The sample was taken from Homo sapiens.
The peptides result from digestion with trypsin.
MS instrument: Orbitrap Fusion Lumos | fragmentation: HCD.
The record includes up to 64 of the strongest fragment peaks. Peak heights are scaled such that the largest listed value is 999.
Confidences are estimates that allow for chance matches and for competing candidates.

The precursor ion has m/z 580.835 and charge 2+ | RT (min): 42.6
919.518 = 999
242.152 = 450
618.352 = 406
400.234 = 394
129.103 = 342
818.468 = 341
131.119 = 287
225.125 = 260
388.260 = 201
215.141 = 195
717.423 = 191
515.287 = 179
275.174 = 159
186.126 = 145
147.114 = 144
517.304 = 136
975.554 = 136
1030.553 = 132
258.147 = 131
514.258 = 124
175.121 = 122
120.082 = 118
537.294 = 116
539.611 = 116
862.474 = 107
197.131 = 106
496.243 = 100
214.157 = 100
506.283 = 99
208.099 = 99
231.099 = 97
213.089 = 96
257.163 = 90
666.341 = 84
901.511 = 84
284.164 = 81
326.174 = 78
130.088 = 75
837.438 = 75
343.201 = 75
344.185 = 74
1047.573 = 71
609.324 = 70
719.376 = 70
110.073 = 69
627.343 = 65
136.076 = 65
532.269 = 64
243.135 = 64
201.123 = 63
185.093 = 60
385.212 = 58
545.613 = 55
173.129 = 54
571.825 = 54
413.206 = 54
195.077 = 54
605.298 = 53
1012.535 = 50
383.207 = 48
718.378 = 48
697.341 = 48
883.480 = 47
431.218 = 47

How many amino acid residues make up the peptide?
The peptide is 10 residues long.

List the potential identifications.
IQTTVTELQK (confident, 99%)

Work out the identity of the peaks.
919.518 y(8), 242.152 b(2), 618.352 y(5), 129.103 y(1)-H2O, 818.468 y(7), 225.125 b(2)-NH3, 388.260 y(3), 215.141 internal EL-CO, 717.423 y(6), 515.287 y(9)-H2O²⁺, 275.174 y(2), 147.114 y(1), 517.304 y(4), 1030.553 y(9)-NH3, 258.147 y(2)-NH3, 214.157 a(2), 231.099 internal TE, 213.089 internal TE-H2O, 257.163 y(2)-H2O, 901.511 y(8)-H2O, 326.174 b(3)-NH3, 130.088 y(1)-NH3, 343.201 b(3), 344.185 internal TEL, 1047.573 y(9), 627.343 b(6)-NH3, 243.135 internal EL, 201.123 internal TV, 173.129 internal TV-CO, 571.825 p-H2O²⁺, 431.218 internal TVTE

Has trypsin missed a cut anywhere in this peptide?
Zero.

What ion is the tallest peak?
The signal at m/z 919.518 corresponds to y(8), namely the last 8 residues (TTVTELQK), charge 1+.

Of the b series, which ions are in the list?
b2 and b3.

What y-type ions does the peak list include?
y1, y2, y3, y4, y5, y6, y7, y8 and y9.